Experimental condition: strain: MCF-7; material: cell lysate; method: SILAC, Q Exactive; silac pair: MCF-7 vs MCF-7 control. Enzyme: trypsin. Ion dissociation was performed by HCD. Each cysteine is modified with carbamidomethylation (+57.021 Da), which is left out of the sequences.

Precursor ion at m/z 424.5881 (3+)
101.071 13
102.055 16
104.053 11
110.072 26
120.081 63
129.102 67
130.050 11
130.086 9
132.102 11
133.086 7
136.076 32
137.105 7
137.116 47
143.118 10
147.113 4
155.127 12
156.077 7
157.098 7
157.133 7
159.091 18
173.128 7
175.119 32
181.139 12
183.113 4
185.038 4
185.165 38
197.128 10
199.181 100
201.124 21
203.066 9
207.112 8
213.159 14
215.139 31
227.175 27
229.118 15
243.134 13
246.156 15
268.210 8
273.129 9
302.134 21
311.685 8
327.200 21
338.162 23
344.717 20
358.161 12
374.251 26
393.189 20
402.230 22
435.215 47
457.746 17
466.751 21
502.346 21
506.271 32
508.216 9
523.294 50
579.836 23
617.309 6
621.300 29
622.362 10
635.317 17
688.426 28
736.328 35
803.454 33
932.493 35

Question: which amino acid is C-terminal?
R (arginine).

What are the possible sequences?
ILIEDWKKAR - 99%

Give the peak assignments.
175.119 is y1 | 246.156 is y2 | 374.251 is y3 | 502.346 is y4 | 688.426 is y5 | 344.717 is y5^2+ | 803.454 is y6 | 402.230 is y6^2+ | 932.493 is y7 | 466.751 is y7^2+ | 523.294 is y8^2+ | 579.836 is y9^2+ | 227.175 is b2 | 457.746 is y7-H2O^2+ | 199.181 is a2 | 358.161 is internal IED | 102.055 is Imm-E | 159.091 is Imm-W

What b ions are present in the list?
b2.

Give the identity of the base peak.
Peak at m/z 199.181, assigned a2: the first 2 residues (IL), charge 1+, minus CO.

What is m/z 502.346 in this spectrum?
The ion at m/z 502.346 is y4, corresponding to the last 4 residues (KKAR), charge 1+.

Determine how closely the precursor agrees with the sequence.
Taking 424.5872 as the calculated m/z, the error equals +2.1 ppm.